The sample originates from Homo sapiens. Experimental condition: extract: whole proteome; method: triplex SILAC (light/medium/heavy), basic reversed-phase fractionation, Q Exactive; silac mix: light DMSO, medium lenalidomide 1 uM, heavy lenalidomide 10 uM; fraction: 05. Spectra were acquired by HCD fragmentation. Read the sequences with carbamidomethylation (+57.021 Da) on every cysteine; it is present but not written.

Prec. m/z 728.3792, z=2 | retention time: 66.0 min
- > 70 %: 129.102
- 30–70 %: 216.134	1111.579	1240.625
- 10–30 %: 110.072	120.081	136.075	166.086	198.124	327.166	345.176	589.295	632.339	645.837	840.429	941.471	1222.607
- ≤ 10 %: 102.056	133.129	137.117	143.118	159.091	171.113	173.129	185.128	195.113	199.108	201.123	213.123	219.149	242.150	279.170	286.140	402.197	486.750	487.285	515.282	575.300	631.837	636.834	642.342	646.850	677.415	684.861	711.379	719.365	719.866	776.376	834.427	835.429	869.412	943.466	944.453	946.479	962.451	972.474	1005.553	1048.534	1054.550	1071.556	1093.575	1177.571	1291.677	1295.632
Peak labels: imm E at 102.056, imm F at 120.081, GL-CO internal at 143.118, y1 at 166.086, GL internal at 171.113, b2-H2O at 198.124, b2-NH3 at 199.108, b2 at 216.134, y2 at 279.170, b3-H2O at 327.166, b3 at 345.176, b4 at 402.197, a5 at 487.285, b5 at 515.282, b10++ at 589.295, b11-H2O++ at 636.834, b11++ at 645.837, y11++ at 684.861, y5 at 711.379, p-H2O++ at 719.365, p-NH3++ at 719.866, y6 at 840.429, y7 at 941.471, b9 at 1048.534, y8 at 1054.550, y9-H2O at 1093.575, y9 at 1111.579, b10 at 1177.571, y10-H2O at 1222.607, y10 at 1240.625
Best hit: SKEGLTERFELF, very strong
Modified residues: none
Error: +2.3 ppm
Explained intensity: 63%
Cleavages seen: 10 of 11
Protein: Lysine--tRNA ligase (KARS1, Q15046)
Protein positions: 478-489
Measured neutral mass: 1454.744 Da